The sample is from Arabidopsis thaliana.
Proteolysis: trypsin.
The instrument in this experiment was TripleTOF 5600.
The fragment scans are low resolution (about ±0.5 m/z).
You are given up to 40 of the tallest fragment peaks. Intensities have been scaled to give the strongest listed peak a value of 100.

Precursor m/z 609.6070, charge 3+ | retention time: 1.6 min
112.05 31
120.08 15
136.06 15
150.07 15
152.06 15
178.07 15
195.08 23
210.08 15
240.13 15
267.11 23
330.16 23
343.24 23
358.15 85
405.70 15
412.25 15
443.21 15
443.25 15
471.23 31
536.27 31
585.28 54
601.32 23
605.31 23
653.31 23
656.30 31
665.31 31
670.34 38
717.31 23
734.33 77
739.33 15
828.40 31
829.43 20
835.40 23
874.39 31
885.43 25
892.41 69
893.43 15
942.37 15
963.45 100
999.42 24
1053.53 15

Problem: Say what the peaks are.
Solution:
mz,ion
120.08,F immonium
136.06,b3^2
443.21,b8^2
585.28,b5
601.32,b6-98
656.30,y12-98^2
828.40,b7
829.43,b7 isotope
885.43,b8 or y7
942.37,b9
999.42,y9

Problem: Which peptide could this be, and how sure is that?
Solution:
#1 RGGFS[Phospho]NEGGDGERPRR (prob. 0.98)

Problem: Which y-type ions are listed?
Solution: y9.